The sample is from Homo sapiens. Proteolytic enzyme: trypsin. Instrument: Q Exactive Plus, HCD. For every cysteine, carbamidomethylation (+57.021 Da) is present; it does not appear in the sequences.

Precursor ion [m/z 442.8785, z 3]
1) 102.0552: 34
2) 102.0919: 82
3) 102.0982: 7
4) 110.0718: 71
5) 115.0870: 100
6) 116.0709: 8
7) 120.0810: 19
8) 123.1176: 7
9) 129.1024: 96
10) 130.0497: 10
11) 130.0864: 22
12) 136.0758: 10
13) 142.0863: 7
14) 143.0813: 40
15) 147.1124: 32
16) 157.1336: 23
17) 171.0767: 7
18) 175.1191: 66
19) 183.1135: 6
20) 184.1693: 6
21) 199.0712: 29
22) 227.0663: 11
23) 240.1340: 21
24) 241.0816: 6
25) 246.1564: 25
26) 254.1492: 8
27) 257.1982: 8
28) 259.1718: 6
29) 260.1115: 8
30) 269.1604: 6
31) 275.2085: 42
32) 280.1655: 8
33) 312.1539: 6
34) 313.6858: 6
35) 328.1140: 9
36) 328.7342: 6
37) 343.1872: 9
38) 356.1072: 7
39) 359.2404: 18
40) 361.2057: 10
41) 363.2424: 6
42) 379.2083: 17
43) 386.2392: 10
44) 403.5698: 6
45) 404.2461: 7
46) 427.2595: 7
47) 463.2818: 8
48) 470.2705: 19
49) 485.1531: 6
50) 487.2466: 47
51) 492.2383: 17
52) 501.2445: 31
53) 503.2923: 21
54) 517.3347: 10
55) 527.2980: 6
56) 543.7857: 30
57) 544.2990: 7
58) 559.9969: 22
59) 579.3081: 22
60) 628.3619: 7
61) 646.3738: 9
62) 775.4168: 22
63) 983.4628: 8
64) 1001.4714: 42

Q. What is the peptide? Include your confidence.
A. AALS[Phospho]EEELEKK
Reliability: firm

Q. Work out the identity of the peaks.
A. immonium E (102.06), a(2) (115.09), y(1)-H2O (129.10), y(1)-NH3 (130.09), b(2) (143.08), y(1) (147.11), y(2)-H2O (257.20), y(4)++ (259.17), y(2) (275.21), y(6)-H2O++ (379.21), y(3)-H2O (386.24), y(3) (404.25), y(8)-H3PO4++ (487.25), y(4) (517.33), y(9)-H3PO4++ (543.79), y(10)-H3PO4++ (579.31), y(5)-H2O (628.36), y(5) (646.37), y(6) (775.42)

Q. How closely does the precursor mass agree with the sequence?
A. By calculation the m/z is 442.8778, which means an error of +1.6 ppm.

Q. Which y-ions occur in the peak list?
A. y1, y2, y3, y4, y5 and y6.